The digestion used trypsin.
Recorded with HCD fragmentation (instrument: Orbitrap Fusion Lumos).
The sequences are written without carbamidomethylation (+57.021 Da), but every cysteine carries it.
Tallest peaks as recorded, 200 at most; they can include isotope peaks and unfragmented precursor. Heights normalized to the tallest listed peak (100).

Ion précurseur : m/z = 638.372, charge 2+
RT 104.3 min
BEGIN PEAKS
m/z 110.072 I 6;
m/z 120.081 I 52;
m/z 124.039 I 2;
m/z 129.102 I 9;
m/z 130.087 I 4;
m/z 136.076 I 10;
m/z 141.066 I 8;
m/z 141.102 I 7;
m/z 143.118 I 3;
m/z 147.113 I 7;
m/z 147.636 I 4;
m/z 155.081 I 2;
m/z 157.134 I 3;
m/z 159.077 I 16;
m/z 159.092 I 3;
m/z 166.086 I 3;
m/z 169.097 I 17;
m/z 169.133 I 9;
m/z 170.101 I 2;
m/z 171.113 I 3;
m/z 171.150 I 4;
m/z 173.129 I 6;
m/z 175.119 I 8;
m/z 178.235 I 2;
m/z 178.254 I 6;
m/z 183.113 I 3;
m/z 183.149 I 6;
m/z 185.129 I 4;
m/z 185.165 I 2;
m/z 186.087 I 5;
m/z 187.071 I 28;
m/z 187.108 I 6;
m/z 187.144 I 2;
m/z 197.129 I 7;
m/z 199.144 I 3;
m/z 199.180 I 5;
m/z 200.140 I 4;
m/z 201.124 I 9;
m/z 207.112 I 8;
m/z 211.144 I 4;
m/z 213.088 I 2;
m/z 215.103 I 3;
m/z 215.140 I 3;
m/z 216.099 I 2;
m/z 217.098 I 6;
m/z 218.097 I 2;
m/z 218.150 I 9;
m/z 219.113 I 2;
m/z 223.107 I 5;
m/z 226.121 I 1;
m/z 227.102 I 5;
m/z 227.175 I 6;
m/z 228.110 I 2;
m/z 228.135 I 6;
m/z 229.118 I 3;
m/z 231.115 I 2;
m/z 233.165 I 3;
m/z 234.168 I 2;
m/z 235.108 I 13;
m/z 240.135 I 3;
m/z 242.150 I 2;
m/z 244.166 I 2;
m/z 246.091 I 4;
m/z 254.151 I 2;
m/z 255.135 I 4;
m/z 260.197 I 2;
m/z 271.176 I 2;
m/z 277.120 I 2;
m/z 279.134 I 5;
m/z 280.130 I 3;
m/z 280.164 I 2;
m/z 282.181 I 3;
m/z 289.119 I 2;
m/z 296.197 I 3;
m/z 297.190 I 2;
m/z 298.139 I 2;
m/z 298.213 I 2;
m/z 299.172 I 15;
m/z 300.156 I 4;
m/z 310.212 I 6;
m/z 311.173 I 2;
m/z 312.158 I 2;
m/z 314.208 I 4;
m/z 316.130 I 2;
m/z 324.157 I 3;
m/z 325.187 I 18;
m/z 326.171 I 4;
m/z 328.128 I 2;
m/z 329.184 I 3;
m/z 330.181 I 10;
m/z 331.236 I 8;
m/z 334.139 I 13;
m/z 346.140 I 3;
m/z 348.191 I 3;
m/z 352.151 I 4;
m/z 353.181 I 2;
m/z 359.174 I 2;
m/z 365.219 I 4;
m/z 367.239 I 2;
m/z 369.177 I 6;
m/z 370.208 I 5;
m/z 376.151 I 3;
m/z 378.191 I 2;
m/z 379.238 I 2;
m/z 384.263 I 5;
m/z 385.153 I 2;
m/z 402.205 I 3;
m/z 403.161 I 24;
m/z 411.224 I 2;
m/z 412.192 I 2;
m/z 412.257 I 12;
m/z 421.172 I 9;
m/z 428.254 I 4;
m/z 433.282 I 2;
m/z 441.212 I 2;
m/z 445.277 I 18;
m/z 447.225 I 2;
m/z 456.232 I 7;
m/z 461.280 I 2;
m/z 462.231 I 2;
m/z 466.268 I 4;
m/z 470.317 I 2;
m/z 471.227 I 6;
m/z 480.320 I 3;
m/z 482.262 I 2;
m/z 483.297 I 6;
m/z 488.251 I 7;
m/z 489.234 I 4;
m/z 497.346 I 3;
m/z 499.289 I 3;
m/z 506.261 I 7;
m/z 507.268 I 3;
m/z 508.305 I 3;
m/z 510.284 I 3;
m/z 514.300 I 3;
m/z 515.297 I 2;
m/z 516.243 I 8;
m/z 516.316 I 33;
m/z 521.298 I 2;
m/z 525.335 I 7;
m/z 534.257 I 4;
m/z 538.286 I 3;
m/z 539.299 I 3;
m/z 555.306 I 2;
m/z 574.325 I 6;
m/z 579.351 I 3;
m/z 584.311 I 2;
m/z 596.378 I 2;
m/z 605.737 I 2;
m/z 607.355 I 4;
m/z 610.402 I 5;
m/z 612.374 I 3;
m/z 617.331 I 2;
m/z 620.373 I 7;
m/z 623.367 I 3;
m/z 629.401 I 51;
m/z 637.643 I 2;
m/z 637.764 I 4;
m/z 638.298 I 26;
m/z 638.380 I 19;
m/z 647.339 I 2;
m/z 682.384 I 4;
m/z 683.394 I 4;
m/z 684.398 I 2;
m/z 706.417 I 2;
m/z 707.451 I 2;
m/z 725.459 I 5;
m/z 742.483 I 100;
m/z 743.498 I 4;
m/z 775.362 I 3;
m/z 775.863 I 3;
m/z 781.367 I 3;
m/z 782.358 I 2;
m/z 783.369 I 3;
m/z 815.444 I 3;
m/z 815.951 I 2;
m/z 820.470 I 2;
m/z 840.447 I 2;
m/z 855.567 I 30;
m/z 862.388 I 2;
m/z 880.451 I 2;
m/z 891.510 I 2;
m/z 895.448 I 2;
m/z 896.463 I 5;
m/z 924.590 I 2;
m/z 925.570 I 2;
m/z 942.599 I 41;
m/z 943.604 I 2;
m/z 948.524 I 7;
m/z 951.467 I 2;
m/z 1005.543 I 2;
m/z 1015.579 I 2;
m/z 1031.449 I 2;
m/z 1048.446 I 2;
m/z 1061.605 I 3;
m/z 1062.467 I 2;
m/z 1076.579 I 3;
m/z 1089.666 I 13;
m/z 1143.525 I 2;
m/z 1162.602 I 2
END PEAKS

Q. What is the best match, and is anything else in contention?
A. GEFSIILANLAK, near certain, 99%

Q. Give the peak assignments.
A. 120.081 -> imm F | 129.102 -> y1-H2O | 130.087 -> y1-NH3 | 147.113 -> y1 | 157.134 -> int(LA-CO) | 159.077 -> a2 | 185.129 -> int(LA) | 186.087 -> int(AN) | 187.071 -> b2 | 199.180 -> int(II-CO) | 200.140 -> y2-H2O | 201.124 -> y2-NH3 | 207.112 -> int(FS-CO) | 217.098 -> int(FS-H2O) | 218.150 -> y2 | 227.175 -> int(II) | 228.135 -> int(NL) | 235.108 -> int(FS) | 277.120 -> int(EF) | 298.213 -> int(ILA) | 299.172 -> int(LAN) | 314.208 -> y3-NH3 | 316.130 -> b3-H2O | 330.181 -> int(FSI-H2O) | 331.236 -> y3 | 334.139 -> b3 | 348.191 -> int(FSI) | 370.208 -> int(ANLA) | 403.161 -> b4-H2O | 412.257 -> int(ILAN) | 421.172 -> b4 | 428.254 -> y4-NH3 | 445.277 -> y4 | 499.289 -> y5-NH3 | 506.261 -> a5 | 507.268 -> a5 M+1 | 516.243 -> b5-H2O | 516.316 -> y5 | 534.257 -> b5 | 612.374 -> y6-NH3 | 629.401 -> y6 | 647.339 -> b6 | 725.459 -> y7-NH3 | 742.483 -> y7 | 855.567 -> y8 | 924.590 -> y9-H2O | 925.570 -> y9-NH3 | 942.599 -> y9 | 943.604 -> y9 M+1 | 1089.666 -> y10

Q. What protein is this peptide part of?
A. Potassium/proton antiporter membrane subunit, CPA2 family (Moth_2065, Q2RGS9), residues 341 to 352; the same sequence is also encoded elsewhere (other genes: 1).

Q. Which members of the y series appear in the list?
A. y1, y2, y3, y4, y5, y6, y7, y8, y9 and y10.